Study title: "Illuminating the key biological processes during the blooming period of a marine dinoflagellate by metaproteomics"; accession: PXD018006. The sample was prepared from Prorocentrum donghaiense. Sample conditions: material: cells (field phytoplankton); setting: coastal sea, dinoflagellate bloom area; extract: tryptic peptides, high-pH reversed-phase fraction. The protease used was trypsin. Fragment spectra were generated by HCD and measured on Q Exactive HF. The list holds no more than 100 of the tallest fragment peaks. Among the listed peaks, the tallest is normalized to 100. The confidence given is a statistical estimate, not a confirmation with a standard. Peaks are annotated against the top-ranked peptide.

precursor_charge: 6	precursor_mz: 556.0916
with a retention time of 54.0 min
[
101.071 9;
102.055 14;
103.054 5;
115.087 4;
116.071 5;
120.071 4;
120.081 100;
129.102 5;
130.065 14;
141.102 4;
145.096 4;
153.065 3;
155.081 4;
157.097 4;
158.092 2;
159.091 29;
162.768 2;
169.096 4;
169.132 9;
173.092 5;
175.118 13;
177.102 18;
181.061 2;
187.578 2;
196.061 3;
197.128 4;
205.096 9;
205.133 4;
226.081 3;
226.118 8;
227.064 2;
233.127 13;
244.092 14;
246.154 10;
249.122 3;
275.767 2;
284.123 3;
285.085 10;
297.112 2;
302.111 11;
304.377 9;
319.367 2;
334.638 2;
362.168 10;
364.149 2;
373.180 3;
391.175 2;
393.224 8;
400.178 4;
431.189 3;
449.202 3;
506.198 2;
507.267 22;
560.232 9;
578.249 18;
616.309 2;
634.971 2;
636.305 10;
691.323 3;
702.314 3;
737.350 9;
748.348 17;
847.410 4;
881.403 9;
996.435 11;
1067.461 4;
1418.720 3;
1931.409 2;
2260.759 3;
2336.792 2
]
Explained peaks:
y1 +R: 175.118
y2 +A: 246.154
y3 +F: 393.224
y4 +N: 507.267
y5 +E: 636.305
y6 +T: 737.350
y8 +GS: 881.403
y9 +D: 996.435
y10 +A: 1067.461
b3 +AFE[Methyl]: 362.168
b4 +S: 449.202
b5 +E: 578.249
b6 +L: 691.323
b7 +G: 748.348
b8 +V: 847.410
y1-17: 158.092
b4-18: 431.189
b5-18: 560.232
internal-GV-28: 129.102
internal-PA-28: 141.102
internal-TA-28: 145.096
internal-TA-18: 155.081
internal-GV: 157.097
internal-PA: 169.096
internal-PV-28: 169.132
internal-TA: 173.092
internal-GF-28: 177.102
internal-PV: 197.128
internal-GF: 205.096
internal-PAG: 226.118
internal-QD: 244.092
internal-FT: 249.122
internal-DPA: 284.123
internal-WD: 302.111
internal-GFW: 391.175
internal-GVQD: 400.178
internal-GFWD: 506.198
immonium Q: 101.071
immonium E: 102.055
immonium F: 120.081
immonium W: 159.091
Likeliest peptide: AFE[Methyl]SELGVQDPVGFWDPAGFTADGSTENFAR
Assignment confidence: low